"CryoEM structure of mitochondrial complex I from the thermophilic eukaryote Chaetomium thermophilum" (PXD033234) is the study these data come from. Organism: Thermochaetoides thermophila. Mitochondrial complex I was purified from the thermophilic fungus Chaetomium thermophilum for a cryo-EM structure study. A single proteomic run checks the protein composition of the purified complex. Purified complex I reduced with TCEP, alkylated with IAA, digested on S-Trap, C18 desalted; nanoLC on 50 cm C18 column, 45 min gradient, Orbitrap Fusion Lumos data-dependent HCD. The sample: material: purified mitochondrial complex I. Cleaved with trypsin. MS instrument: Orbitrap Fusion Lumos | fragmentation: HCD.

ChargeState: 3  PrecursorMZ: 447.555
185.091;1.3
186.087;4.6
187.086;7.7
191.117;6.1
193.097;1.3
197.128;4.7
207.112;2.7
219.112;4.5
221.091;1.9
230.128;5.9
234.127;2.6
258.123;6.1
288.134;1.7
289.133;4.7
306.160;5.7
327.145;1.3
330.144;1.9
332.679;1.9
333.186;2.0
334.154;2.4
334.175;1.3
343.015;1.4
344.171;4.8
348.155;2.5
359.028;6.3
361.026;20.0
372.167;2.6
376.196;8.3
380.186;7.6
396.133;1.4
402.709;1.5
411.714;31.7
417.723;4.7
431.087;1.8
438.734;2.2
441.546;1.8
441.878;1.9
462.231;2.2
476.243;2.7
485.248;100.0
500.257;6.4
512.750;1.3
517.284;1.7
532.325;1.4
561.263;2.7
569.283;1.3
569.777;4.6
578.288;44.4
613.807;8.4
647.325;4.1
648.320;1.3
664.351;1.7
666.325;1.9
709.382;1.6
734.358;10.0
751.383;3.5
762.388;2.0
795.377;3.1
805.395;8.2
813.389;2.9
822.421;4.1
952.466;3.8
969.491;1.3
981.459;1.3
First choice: GGAWFASFGRER, 0.99
Monoisotopic mass: 1339.6422 Da
Protein match: NADH dehydrogenase [ubiquinone] flavoprotein 1, mitochondrial (CTHT_0040970, G0SA46)
Protein's organism: Chaetomium thermophilum
Annotation: 517.284 is y4 | 664.351 is y5 | 332.679 is y5++ | 751.383 is y6 | 376.196 is y6++ | 822.421 is y7 | 411.714 is y7++ | 969.491 is y8 | 485.248 is y8++ | 578.288 is y9++ | 613.807 is y10++ | 186.087 is b3 | 372.167 is b4 | 500.257 is y4-NH3 | 647.325 is y5-NH3 | 734.358 is y6-NH3 | 805.395 is y7-NH3 | 402.709 is y7-H2O++ | 952.466 is y8-NH3 | 476.243 is y8-H2O++ | 569.283 is y9-H2O++ | 569.777 is y9-NH3++ | 344.171 is a4 | 441.878 is precursor-NH3+++ | 191.117 is FA-CO internal | 219.112 is FA internal | 230.128 is AW-CO internal | 258.123 is AW internal | 306.160 is WF-CO internal | 334.154 is WF internal